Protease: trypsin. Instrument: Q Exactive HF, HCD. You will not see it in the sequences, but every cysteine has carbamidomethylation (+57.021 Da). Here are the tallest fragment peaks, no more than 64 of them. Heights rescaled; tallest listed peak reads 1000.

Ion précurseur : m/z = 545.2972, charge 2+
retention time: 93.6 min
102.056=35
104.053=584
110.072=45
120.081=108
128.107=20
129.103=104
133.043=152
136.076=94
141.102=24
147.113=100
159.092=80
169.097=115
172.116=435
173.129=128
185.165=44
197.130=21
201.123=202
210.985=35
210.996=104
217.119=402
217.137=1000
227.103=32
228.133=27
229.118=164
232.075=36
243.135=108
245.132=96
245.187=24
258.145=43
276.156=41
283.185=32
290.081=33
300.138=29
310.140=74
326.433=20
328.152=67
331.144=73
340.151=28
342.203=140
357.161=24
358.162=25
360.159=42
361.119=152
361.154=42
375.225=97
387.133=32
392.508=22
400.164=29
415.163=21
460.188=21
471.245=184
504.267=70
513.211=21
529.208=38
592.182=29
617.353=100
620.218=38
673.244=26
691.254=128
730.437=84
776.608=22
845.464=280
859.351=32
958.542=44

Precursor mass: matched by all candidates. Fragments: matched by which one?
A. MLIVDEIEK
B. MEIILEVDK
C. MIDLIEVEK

C: MIDLIEVEK. Count of matched b and y ions: 5 for A, 2 for B and 10 for C.

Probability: 99%
Interpreted peaks:
| m/z | ion |
|---|---|
| 147.113 | y1 |
| 276.156 | y2 |
| 375.225 | y3 |
| 504.267 | y4 |
| 617.353 | y5 |
| 730.437 | y6 |
| 845.464 | y7 |
| 958.542 | y8 |
| 245.132 | b2 |
| 360.159 | b3 |
| 129.103 | y1-H2O |
| 258.145 | y2-H2O |
| 217.137 | a2 |
| 340.151 | int. EVE-H2O |
| 342.203 | int. IDL |
| 358.162 | int. EVE |
| 471.245 | int. DLIE |
| 102.056 | immonium E |
| 104.053 | immonium M |